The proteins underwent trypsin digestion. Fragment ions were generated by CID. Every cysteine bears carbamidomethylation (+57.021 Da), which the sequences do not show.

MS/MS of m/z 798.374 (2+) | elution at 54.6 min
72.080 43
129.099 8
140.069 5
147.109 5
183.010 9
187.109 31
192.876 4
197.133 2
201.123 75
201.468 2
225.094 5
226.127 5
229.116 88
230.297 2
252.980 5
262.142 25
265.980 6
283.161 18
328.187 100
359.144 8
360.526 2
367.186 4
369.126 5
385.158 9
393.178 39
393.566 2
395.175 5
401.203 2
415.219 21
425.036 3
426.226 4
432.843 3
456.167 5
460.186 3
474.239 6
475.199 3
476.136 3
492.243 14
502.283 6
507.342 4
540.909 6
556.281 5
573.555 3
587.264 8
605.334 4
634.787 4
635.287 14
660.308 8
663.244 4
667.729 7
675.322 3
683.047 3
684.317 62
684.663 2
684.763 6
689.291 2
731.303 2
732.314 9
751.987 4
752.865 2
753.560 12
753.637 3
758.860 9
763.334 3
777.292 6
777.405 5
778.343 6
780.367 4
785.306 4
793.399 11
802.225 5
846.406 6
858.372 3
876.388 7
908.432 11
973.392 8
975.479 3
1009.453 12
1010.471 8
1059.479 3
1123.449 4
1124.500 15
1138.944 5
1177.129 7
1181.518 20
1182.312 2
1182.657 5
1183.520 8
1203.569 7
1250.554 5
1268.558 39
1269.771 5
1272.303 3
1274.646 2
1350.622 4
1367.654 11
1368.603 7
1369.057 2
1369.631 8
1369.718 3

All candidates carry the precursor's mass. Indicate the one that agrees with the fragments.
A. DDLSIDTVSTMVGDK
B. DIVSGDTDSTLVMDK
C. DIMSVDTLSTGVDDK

Option B: DIVSGDTDSTLVMDK.

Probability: 0.99
Assigned peaks: 147.109 y1, 262.142 y2, 393.178 y3, 492.243 y4, 605.334 y5, 793.399 y7, 908.432 y8, 1124.500 y10, 1181.518 y11, 1268.558 y12, 634.787 y12 2+, 1367.654 y13, 684.317 y13 2+, 229.116 b2, 328.187 b3, 415.219 b4, 587.264 b6, 1203.569 b12, 474.239 y4-H2O, 1250.554 y12-H2O, 1350.622 y13-NH3, 675.322 y13-H2O 2+, 973.392 b10-H2O, 201.123 a2, 187.109 internal-VS, 72.080 V immonium